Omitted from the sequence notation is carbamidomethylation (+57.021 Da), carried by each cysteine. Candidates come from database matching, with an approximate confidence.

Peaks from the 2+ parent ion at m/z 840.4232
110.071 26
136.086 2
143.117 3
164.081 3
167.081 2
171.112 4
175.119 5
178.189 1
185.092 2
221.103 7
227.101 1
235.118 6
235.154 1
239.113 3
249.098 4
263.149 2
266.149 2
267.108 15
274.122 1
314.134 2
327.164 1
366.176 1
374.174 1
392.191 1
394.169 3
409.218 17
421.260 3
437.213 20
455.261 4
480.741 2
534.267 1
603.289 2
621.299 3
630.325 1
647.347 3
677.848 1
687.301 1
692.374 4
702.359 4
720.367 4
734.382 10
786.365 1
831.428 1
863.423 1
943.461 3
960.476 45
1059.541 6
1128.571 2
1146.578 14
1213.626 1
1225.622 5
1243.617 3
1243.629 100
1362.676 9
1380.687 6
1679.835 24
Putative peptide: AVEHPSVPESPEFVR (99%)
Modified residues: none; Share of listed intensity explained: 90%; Backbone bonds with an ion: 11 of 14; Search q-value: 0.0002; Observed mass: 1678.832 Da
Peak annotations: immonium H at 110.07 | a2 at 143.12 | PS-H2O internal at 167.08 | b2 at 171.11 | y1 at 175.12 | PS internal at 185.09 | PE internal at 227.10 | HP internal at 235.12 | EH-CO internal at 239.11 | EH-H2O internal at 249.10 | EH internal at 267.11 | PES internal at 314.13 | VEH internal at 366.18 | a4 at 409.22 | y3 at 421.26 | b4 at 437.21 | y8++ at 480.74 | b5 at 534.27 | b6-H2O at 603.29 | b6 at 621.30 | y5-NH3 at 630.33 | y5 at 647.35 | PESPEF internal at 687.30 | a7 at 692.37 | b7-H2O at 702.36 | b7 at 720.37 | y6 at 734.38 | y7 at 863.42 | y8 at 960.48 | y9 at 1059.54 | y10-H2O at 1128.57 | y10 at 1146.58 | y11-H2O at 1225.62 | y11 at 1243.63 | y12-H2O at 1362.68 | y12 at 1380.69 | parent at 1679.84

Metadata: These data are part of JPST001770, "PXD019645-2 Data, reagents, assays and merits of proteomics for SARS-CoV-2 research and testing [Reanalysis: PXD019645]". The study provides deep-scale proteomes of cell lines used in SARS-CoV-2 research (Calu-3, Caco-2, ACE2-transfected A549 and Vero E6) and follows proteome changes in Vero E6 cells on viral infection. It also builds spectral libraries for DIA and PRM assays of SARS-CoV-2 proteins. Protease used: trypsin. Instrument used: Orbitrap Fusion Lumos.